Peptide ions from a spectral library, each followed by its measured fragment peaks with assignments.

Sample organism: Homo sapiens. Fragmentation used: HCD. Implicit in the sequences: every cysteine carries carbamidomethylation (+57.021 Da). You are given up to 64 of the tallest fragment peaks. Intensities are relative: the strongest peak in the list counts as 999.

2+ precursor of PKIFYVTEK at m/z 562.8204
117.543 15
120.081 81 F immonium
128.001 20
129.102 999 y1-H2O
130.086 50 y1-NH3
136.076 143 Y immonium
141.102 32
147.113 160 y1
169.096 29
169.133 33
171.149 44
175.118 37
180.102 284
193.327 24
197.129 27
201.123 34 VT internal
226.154 548 b2
233.165 31 IF-CO internal
244.100 37
244.166 48
261.126 46
261.157 36 IF internal
270.180 118
311.138 30 FY internal
322.214 38 b3-NH3
324.911 34
339.238 245 b3
365.009 34
370.703 49
377.202 251 y3
379.710 146
464.954 58
476.267 117 y4
489.277 72
514.293 78 y8 2+
514.790 94 y8 2+ isotope
541.994 138
553.812 46 precursor-H2O 2+
559.606 36
590.324 194
601.351 42
639.332 197 y5
640.326 36
657.890 128
661.361 146
686.450 38
706.361 78
707.270 44
714.433 561
755.947 212
758.414 327
768.399 46 y6-H2O
786.404 638 y6
787.949 214
845.441 45
899.483 817 y7
902.492 129
1027.588 50 y8
Match probability: 0.99